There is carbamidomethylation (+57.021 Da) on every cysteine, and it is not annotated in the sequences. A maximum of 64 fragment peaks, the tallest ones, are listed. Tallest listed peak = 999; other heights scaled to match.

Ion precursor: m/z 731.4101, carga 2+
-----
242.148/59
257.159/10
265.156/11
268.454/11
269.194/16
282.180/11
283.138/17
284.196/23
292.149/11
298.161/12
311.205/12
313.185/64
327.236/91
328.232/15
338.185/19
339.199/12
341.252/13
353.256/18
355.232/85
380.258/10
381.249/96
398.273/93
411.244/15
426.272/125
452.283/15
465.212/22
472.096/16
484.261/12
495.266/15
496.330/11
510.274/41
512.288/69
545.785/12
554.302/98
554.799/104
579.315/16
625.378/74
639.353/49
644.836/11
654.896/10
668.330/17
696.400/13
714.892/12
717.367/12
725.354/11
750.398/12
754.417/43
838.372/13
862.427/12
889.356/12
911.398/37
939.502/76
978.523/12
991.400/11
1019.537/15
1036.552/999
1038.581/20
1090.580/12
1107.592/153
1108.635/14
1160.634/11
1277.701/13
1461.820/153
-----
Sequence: ALGLAPGQEITHVR
Confidence: almost certain
Other candidates: n/a
Calculated mass: 1460.8100 Da | Intensity explained: 80% | Backbone bonds with an ion: 9 of 13 | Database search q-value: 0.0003 | From protein: Arginine N-succinyltransferase, beta chain (CCNA_00617, A0A0H3C7E0) | Taxon: Caulobacter vibrioides | Peptide ends: one end was not made by the enzyme | Order not shown by the fragments: A1-L2, G7-Q8, H12-R14
Annotated peaks: 1036.552 y9+ | 1107.592 y10+ | 1461.820 prec+ | 426.272 b5+ | 554.799 y10++ M+1 | 554.302 y10++ | 398.273 a5+ | 327.236 a4+ | 355.232 b4+ | 939.502 y8+ | 625.378 y5+ | 512.288 y4+ | 242.148 b3+ | 639.353 y12++ | 754.417 y6+ | 510.274 y9-NH3++ | 284.196 int(LGL) | 338.185 int(THV) | 283.138 int(PGQ) | 495.266 y4-NH3+ | 411.244 y3+ | 1019.537 y9-NH3+ | 1277.701 y12+ | 1090.580 y10-NH3+ | 545.785 y10-NH3++ | 282.180 int(LAP) | 257.159 y2-NH3+

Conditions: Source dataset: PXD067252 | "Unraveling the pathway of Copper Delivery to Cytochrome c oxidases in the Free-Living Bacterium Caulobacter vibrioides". The sample analysed here came from Caulobacter vibrioides NA1000. Washed cell pellets lysed by pressure disruption with 0.01% SDS; FASP with DTT/iodoacetamide and overnight trypsin digestion; nanoElute C18 25 cm nano-LC coupled to timsTOF Pro, DDA-PASEF, Mascot search. Sample conditions: strain: NA1000; material: whole cells. The digestion used trypsin. Measurements were performed with timsTOF Pro as the instrument.